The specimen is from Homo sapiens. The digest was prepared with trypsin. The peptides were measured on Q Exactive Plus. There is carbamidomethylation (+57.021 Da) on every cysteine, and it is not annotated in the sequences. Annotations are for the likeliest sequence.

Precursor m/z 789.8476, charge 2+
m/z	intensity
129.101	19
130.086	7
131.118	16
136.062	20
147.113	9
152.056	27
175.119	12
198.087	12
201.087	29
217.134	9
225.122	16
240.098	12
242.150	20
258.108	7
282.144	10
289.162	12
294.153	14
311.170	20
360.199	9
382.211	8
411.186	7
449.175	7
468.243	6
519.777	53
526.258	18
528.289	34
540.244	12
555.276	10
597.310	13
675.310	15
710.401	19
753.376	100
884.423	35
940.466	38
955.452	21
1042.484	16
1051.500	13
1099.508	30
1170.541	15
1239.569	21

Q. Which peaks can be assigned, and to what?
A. {"y(7)": 753.376, "y(8)": 884.423, "y(11)": 1099.508, "y(9)": 955.452, "y(13)-H3PO4": 1239.569, "b(2)": 242.150, "b(3)-H3PO4": 311.170, "y(1)-H2O": 129.101, "b(6)-H3PO4": 526.258, "b(2)-NH3": 225.122, "y(10)": 1042.484, "y(12)": 1170.541, "y(5)": 555.276, "y(1)": 147.113, "b(4)-H3PO4": 382.211, "y(1)-NH3": 130.086, "y(4)": 468.243}

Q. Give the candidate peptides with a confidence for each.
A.
  LQS[Phospho]AGSAMPTSSSFK (99%)